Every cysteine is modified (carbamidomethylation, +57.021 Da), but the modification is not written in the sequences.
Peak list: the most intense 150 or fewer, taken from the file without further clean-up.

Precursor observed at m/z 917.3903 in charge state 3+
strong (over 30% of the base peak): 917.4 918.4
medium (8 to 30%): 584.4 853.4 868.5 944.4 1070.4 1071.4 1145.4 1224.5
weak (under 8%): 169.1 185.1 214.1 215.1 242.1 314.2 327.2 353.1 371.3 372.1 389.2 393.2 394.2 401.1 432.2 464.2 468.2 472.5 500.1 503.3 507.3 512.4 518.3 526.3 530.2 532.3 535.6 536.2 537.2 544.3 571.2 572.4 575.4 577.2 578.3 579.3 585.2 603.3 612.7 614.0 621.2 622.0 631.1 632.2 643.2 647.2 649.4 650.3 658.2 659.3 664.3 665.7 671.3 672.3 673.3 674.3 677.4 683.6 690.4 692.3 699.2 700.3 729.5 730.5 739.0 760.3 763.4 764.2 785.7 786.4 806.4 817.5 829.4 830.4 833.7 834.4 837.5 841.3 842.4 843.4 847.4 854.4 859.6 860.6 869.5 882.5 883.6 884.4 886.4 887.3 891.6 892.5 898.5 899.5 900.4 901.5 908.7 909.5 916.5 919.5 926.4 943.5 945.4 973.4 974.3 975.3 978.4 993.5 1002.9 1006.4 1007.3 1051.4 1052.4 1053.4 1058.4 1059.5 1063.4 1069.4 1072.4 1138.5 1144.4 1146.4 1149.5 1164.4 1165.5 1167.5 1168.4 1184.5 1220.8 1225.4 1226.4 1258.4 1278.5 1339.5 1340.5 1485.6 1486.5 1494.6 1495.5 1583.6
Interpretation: AAAAGLGHPAS[+79.9663]PGGSEDGPPGSEEEDAAR[+10.0083] (prob. 85%) or AAAAGLGHPASPGGS[+79.9663]EDGPPGSEEEDAAR[+10.0083] (prob. 10%)
Formula: C102[13C]6H167N30[15N]4O48P
Calculated mass: 2749.1492 Da
Precursor mass error: -0.1 ppm
Matched intensity: 22%
Bond coverage: 14 of 28
Protein match: AT-rich interactive domain-containing protein 3A (ARID3A, Q99856)
Protein positions: 67-95
Residues whose order the peaks leave open: A4-H8, A10-G13, G14-E16, G21-S22, E25-D26
Peak identities, assuming the first: 185.1: y1, 327.2: y3, 571.2: y5, 700.3: y6, 829.4: y7, 973.4: y9, 1070.4: y10, 1167.5: y11, 584.4: y11²⁺, 1224.5: y12, 1339.5: y13, 1002.9: y20²⁺, 1051.4: y21²⁺, 214.1: b3, 649.4: b8, 1138.5: b13, 1583.6: b18, 1052.4: y10-H2O, 1149.5: y11-H2O, 886.4: b11-H3PO4, 1063.4: b12-H2O, 1485.6: b18-H3PO4, 314.2: a5, 830.4: y7 iso1, 887.3: b11-H3PO4 iso1, 974.3: y9 iso1, 1053.4: y10-H2O iso1, 1071.4: y10 iso1, 1168.4: y11 iso1, 1225.4: y12 iso1, 1486.5: b18-H3PO4 iso1

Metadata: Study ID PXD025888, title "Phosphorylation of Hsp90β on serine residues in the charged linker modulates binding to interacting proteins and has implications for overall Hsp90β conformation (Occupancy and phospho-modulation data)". Origin (species): Homo sapiens. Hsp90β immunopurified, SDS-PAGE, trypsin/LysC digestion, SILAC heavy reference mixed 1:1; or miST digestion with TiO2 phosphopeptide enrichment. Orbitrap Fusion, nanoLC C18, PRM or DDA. These spectra were measured on Orbitrap Fusion. Fragments were measured at unit resolution, so match them within 0.5 m/z.